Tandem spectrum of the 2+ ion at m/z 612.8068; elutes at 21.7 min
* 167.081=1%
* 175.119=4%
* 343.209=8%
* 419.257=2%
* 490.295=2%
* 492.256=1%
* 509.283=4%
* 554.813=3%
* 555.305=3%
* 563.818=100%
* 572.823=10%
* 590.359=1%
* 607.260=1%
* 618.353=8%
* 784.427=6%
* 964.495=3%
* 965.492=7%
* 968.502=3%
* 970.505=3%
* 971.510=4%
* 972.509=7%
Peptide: (+304.21)-NAQPS(+79.97)PAR, probability 99%
Modifications: a TMTpro tag on the N-terminus and phosphorylation on S5; Calculated monoisotopic mass: 1223.5984 Da; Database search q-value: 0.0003; From protein: Phorbol-12-myristate-13-acetate-induced protein 1 (PMAIP1, Q13794); Location: 9-16
Interpreted peaks:
175.119 → y1
343.209 → y3
419.257 → b1
490.295 → b2
509.283 → y5-H3PO4
563.818 → p-H3PO4++
590.359 → a3
607.260 → y5
618.353 → b3
784.427 → b5-H3PO4

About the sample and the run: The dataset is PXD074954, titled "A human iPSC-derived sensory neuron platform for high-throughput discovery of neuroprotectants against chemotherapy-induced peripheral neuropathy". Sample organism: Homo sapiens. The study builds a human iPSC-derived sensory neuron model of paclitaxel-induced axon degeneration and screens kinase inhibitors for neuroprotection, identifying STE20 kinases (MAP4K4, MINK1, TNIK) as targets. This dataset holds the 24 high-pH reversed-phase fractions of one TMTpro 18plex phosphoproteome multiplex, in which the compared conditions are mixed within each run. The sample: run type: fraction series; extract: Fe-NTA phosphopeptide enrichment; fraction: 9. The protease used was trypsin. How were the spectra acquired? On Orbitrap Ascend, using HCD.